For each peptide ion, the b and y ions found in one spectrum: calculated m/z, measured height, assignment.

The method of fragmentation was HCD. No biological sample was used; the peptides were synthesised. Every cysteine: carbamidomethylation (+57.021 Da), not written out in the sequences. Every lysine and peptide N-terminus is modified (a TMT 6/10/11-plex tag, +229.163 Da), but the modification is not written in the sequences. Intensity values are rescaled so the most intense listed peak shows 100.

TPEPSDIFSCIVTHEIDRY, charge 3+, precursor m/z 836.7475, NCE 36
331.218	23	b1
338.182	28	y2
416.701	19	y6++
453.209	6	y3
467.225	10	y7++
557.313	59	b3
566.293	15	y4
573.301	4	y9++
695.336	25	y5
696.832	7	y11++
741.398	6	b5
770.367	10	y12++
832.395	30	y6
856.425	100	b6
933.442	43	y7
969.509	43	b7
976.465	5	y16++
1032.511	39	y8
1116.578	6	b8
1145.595	9	y9
1203.609	5	b9
1305.626	6	y10
1363.640	5	b10
1392.658	12	y11

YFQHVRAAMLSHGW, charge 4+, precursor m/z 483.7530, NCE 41
205.097	32	y1
262.119	25	y2
354.201	9	b6+++
377.880	4	b7+++
393.234	100	b1
399.178	15	y3
401.559	16	b8+++
403.213	18	b4++
445.239	4	b9+++
452.748	5	b5++
486.210	7	y4
530.798	19	b6++
540.302	46	b2
564.293	4	y10++
566.317	16	b7++
599.294	5	y5
601.835	70	b8++
632.822	3	y11++
667.355	75	b9++
668.361	54	b3
723.898	26	b10++
767.414	12	b11++
805.419	8	b4
904.488	3	b5

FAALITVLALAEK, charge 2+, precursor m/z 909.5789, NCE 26
376.276	74	y1
505.318	23	y2
576.355	75	y3
632.397	66	b4
689.440	42	y4
745.481	87	b5
760.477	41	y5
873.561	95	y6
945.597	27	b7
1058.681	71	b8
1073.677	84	y8
1129.718	100	b9
1186.761	36	y9
1313.839	74	b11
1442.882	32	b12

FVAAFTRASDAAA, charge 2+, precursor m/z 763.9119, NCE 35
161.092	3	y2
377.239	39	b1
476.307	21	b2
511.803	11	b7++
547.344	16	b3
590.837	2	b9++
618.381	21	b4
648.351	100	b10++
661.326	2	y7
683.869	10	b11++
719.388	17	b12++
762.374	3	y8
765.450	18	b5
866.497	6	b6
909.442	5	y9
980.480	9	y10
1051.517	18	y11
1150.585	18	y12

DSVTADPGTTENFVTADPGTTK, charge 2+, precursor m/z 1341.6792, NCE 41
345.197	41	b1
376.276	29	y1
432.229	50	b2
477.323	16	y2
531.298	31	b3
578.371	8	y3
632.345	29	b4
635.393	8	y4
703.382	13	b5
732.445	100	y5
818.409	75	b6
847.472	5	y6
918.509	2	y7
972.484	2	b8
1019.557	3	y8
1073.531	1	b9

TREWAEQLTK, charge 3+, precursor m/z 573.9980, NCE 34
376.276	67	y1
477.323	100	y2
501.764	67	b6++
565.793	67	b7++
590.407	67	y3

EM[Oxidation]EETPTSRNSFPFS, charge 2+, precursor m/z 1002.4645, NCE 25
350.171	55	y3
359.213	24	b1
497.239	8	y4
506.248	6	b2
635.291	19	b3
653.811	7	b9++
710.832	11	b10++
754.348	20	b11++
764.333	31	b4
827.883	100	b12++
854.416	6	y7
865.381	33	b5
876.409	12	b13++
941.448	14	y8
949.943	71	b14++
1063.482	6	b7
1139.548	38	y10
1150.514	5	b8
1240.596	31	y11
1306.615	5	b9
1369.638	16	y12
1645.716	8	y14
1654.758	18	b12